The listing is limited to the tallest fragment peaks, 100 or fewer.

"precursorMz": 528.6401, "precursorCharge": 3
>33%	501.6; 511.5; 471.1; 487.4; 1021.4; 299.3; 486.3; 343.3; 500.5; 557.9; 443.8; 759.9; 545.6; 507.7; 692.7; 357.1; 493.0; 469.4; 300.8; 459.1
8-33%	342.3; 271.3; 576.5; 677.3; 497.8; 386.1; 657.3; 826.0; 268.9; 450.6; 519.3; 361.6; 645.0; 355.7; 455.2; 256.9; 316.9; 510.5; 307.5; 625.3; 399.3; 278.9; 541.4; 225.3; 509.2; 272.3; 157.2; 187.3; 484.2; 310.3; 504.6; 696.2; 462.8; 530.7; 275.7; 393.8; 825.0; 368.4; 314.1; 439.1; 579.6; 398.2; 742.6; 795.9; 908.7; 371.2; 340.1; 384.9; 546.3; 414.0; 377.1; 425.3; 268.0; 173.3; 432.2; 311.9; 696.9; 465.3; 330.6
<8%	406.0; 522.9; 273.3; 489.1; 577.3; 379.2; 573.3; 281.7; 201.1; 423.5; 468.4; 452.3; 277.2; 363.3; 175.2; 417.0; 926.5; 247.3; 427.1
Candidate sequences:
1) TVAPLDVETIIASVR: fairly confident, 95%
PTMs: none
Molecular formula: C70H122N18O23
Calculated mass: 1582.8930 Da
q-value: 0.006
Species: Trichococcus patagoniensis
Neutral mass: 1582.898 Da
Order taken from the database: T1-V2, P4-T9, A12-V14
Peak assignments: y1+ 175.2 | y4+ 432.2 | y5+ 545.6 | y12++ 657.3 | y13++ 692.7 | b2+ 201.1 | b9+ 926.5 | b10-H2O++ 511.5 | parent-H2O+++ 522.9

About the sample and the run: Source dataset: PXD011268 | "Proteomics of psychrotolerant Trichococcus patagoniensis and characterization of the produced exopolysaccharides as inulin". Source organism: Trichococcus patagoniensis. Conditions of this sample: strain: DSM 18806T; material: cells; treatment: growth at 0 °C; extract: French press lysate, in-gel tryptic digest; fraction: gel slice c. Proteins were subjected to digestion with trypsin. The mass spectrometer used was LTQ Orbitrap, with CID as the fragmentation method. Low-resolution MS/MS; allow 0.5 m/z on fragment masses.